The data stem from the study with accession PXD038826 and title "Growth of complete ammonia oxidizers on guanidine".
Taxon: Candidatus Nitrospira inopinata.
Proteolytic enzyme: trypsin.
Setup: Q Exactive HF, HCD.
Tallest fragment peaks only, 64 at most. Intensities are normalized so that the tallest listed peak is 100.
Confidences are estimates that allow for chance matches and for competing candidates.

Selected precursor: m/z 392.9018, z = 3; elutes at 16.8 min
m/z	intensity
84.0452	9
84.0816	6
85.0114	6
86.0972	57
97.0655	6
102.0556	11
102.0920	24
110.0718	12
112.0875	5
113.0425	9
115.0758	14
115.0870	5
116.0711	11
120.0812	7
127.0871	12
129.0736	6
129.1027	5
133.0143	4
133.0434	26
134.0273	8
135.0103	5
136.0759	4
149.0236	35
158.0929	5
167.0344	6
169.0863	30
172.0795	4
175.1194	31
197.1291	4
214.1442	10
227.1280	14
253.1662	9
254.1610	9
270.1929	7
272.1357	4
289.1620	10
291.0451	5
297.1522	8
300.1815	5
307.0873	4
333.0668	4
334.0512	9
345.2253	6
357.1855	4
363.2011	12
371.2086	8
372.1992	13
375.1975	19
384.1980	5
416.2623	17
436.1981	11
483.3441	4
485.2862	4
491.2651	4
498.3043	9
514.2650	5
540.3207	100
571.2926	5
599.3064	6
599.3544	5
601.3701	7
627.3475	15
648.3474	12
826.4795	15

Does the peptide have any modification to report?
No modification to report.

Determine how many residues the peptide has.
It contains 11 residues.

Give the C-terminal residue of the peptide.
Arginine (R).

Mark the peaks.
175.1194 -> y1 +R, 345.2253 -> y3 +AV, 416.2623 -> y4 +A, 826.4795 -> y8, 540.3207 -> y10^2 +PR, 289.1620 -> b5^2, 648.3474 -> b6 +A, 158.0929 -> y1-17, 84.0452 -> Imm-E-18, 86.0972 -> Imm-L/I, 102.0556 -> Imm-E, 112.0875 -> Imm-R-17

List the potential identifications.
PPRPEAIAAVR
Confidence in the match: high

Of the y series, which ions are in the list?
y1, y3, y4, y8 and y10.

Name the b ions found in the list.
b5 and b6.

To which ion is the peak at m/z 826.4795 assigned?
The ion observed at m/z 826.4795 is y8. It represents the last 8 residues (PEAIAAVR), charge 1+.